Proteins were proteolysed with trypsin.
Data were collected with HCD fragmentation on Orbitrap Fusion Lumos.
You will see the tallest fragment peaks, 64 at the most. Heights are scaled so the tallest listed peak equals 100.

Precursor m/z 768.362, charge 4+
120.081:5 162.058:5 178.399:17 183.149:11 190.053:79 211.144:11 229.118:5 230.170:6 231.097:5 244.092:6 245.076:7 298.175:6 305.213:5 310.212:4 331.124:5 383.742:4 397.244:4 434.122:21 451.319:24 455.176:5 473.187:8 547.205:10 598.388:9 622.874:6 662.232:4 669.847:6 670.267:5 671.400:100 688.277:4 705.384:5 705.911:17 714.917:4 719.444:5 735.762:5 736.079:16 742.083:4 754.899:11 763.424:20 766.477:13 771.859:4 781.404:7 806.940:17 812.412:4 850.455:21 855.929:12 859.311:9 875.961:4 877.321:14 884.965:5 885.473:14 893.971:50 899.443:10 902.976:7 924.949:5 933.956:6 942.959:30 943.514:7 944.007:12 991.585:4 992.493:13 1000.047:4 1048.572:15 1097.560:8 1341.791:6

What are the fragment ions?
451.319 is y1 +K(tmtpro), 598.388 is y2 +F, 766.477 is y4 +PA, 383.742 is y4 2+, 991.585 is y6 +PQ, 622.874 is y8 2+ +PR, 1341.791 is y9 +P, 671.400 is y9 2+, 754.899 is y10 2+ +S(ph), 812.412 is y11 2+ +D, 855.929 is y12 2+ +S, 899.443 is y13 2+ +S, 942.959 is y14 2+ +S, 992.493 is y15 2+ +V, 1097.560 is y17 2+ +PL, 190.053 is b1 +(ac)-M(ox), 434.122 is b3 +ED, 547.205 is b4 +L, 662.232 is b5 +D, 877.321 is b7 +QS, 705.911 is y10-H3PO4 2+, 763.424 is y11-H3PO4 2+, 806.940 is y12-H3PO4 2+, 850.455 is y13-H3PO4 2+, 893.971 is y14-H3PO4 2+, 933.956 is y14-H2O 2+, 943.514 is y15-H3PO4 2+, 1000.047 is y16-H3PO4 2+, 1048.572 is y17-H3PO4 2+, 859.311 is b7-H2O, 162.058 is a1, 183.149 is internal-PL-CO, 211.144 is internal-PL, 229.118 is internal-DL, 244.092 is internal-DQ, 245.076 is internal-ED, 298.175 is internal-SPL, 310.212 is internal-PLV, 331.124 is internal-DQS, 397.244 is internal-SPLV, 473.187 is internal-EDLD, 120.081 is immonium F, 305.213 is whole tag, 944.007 is y15-H3PO4 2+ isotope

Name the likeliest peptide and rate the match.
(ac)-M(ox)EDLDQSPLVSSSDS(ph)PPRPQPAFK(tmtpro) (confidence 0.99)

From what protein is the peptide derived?
Reticulon-4 (RTN4, Q9NQC3), residues 1 to 24.

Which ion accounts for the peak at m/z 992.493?
The m/z 992.493 peak is y15 2+, meaning the last 15 residues (VSSSDSPPRPQPAFK), charge 2+.

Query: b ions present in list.
b1, b3, b4, b5 and b7.

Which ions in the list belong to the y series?
y1, y2, y4, y6, y8, y9, y10, y11, y12, y13, y14, y15 and y17.